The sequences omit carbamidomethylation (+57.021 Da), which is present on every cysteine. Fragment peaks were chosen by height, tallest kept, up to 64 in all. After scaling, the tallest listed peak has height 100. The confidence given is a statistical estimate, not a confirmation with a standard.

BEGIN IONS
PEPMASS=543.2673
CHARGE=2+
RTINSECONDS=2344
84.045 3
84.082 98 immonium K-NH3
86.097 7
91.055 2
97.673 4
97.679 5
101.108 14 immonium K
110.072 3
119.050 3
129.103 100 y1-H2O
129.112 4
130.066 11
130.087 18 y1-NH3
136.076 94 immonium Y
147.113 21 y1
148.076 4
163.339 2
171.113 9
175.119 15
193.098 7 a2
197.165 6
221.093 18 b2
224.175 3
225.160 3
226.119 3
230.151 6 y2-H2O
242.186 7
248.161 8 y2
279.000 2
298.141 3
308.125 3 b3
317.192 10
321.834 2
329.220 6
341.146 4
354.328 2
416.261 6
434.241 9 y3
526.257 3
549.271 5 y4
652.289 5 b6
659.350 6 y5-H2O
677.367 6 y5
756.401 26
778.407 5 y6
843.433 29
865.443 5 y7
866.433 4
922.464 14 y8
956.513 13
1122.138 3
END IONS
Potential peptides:
#1 YGSTKDWTK (99%)
Modifications: none
Formula: C49H72N12O16
Theoretical neutral mass: 1084.5189 Da
Cleavages seen: 8 of 8
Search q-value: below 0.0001
Protein: G domain-containing protein (LtaPh_2504800, A0A640KJA2)
Taxon: Leishmania tarentolae
Precursor neutral mass: 1084.520 Da
Residues the ladder does not order: none
Likely also present: KLSPQDQLR (2+), giving y1 (175.119); b2 (242.186); b3 (329.220); y3 (416.261); y6 (756.401); y7 (843.433); y8 (956.513)

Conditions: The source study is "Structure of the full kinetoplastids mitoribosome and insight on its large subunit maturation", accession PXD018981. The study's record names Leishmania tarentolae and Trypanosoma cruzi cruzi. The digestion used trypsin. Recorded with HCD fragmentation (instrument: Q Exactive).